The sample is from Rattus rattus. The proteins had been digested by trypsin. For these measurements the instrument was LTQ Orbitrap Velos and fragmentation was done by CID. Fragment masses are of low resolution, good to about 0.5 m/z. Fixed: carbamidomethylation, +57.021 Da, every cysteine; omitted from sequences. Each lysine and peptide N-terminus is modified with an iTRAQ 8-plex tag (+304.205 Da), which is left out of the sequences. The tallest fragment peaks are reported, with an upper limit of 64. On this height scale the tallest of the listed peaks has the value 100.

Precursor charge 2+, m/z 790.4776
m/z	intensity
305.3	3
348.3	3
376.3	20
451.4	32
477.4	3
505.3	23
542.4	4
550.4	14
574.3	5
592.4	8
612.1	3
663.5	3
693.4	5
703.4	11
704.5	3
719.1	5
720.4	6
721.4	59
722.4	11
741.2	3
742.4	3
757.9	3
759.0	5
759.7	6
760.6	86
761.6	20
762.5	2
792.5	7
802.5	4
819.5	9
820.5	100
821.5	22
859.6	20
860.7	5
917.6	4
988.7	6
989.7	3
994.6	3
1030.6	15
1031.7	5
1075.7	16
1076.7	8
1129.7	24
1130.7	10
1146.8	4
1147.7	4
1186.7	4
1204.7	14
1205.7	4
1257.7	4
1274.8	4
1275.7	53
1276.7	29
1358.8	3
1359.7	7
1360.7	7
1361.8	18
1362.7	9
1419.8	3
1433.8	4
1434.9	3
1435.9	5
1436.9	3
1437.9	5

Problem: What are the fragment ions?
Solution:
m/z 451.4: y1+ +K
m/z 550.4: y2+ +V
m/z 663.5: y3+ +I
m/z 760.6: y4+ +P
m/z 859.6: y5+ +V
m/z 988.7: y6+ +E
m/z 1075.7: y7+ +S
m/z 1204.7: y8+ +E
m/z 376.3: b1+ +A
m/z 505.3: b2+ +E
m/z 592.4: b3+ +S
m/z 721.4: b4+ +E
m/z 820.5: b5+ +V
m/z 917.6: b6+ +P
m/z 1030.6: b7+ +I
m/z 1129.7: b8+ +V
m/z 1186.7: y8-H2O+
m/z 574.3: b3-H2O+
m/z 703.4: b4-H2O+
m/z 802.5: b5-H2O+
m/z 348.3: a1+
m/z 477.4: a2+
m/z 693.4: a4+
m/z 792.5: a5+
m/z 704.5: b4-H2O+ isotope
m/z 722.4: b4+ isotope
m/z 761.6: y4+ isotope
m/z 821.5: b5+ isotope
m/z 860.7: y5+ isotope
m/z 989.7: y6+ isotope
m/z 1031.7: b7+ isotope
m/z 1076.7: y7+ isotope
m/z 1130.7: b8+ isotope
m/z 1205.7: y8+ isotope

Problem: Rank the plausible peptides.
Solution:
#1 AESEVPIVK [firm]

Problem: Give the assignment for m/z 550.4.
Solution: m/z 550.4: y2+, the last 2 residues (VK), charge 1+.

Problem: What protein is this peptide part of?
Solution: Centrosomal protein 170 (Cep170, A0A0G2K315, Rattus norvegicus), residues 1521 to 1529.